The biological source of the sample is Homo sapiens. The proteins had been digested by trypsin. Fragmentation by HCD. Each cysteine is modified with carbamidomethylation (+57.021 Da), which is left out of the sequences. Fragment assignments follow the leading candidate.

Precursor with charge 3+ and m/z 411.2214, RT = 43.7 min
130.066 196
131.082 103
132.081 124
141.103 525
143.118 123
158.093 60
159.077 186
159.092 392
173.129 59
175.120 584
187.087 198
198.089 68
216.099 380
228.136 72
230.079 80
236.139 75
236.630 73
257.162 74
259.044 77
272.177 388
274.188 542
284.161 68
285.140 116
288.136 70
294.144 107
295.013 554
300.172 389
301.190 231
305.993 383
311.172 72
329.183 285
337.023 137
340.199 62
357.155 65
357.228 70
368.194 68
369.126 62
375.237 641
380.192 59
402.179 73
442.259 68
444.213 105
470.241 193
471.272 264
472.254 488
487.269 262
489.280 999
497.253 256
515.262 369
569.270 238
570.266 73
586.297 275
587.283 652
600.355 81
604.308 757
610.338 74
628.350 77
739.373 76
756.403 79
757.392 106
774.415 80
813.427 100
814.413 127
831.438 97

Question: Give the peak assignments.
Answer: y1 175.120, y2 274.188, y3 375.237, y4 489.280, y5 604.308, y7 774.415, y8 831.438, b2 300.172, b5 515.262, b6 628.350, y1-NH3 158.093, y2-NH3 257.162, y3-H2O 357.228, y4-H2O 471.272, y4-NH3 472.254, y4-H2O 2+ 236.139, y4-NH3 2+ 236.630, y5-H2O 586.297, y5-NH3 587.283, y5-NH3 2+ 294.144, y7-H2O 756.403, y7-NH3 757.392, y8-H2O 813.427, y8-NH3 814.413, b5-H2O 497.253, b6-H2O 610.338, a2 272.177, a5 487.269, a6 600.355, internal TG-CO 131.082, internal TG 159.077, internal NT-H2O 198.089, internal NT 216.099, internal GGL 228.136, internal DN 230.079, internal WT 288.136, internal TGGL 329.183, internal WTGG 402.179, internal LDNT 444.213, Imm-W 159.092

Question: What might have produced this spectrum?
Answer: LWTGGLDNTVR, almost certain, 99%

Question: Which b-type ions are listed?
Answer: b2, b5 and b6.

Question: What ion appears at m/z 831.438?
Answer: Identity of m/z 831.438: y8 - the last 8 residues (GGLDNTVR), charge 1+.

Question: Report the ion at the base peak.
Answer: The ion at m/z 489.280 is y4, corresponding to the last 4 residues (NTVR), charge 1+.

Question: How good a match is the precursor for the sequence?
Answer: With a calculated m/z of 411.2192, the error comes to +5.4 ppm.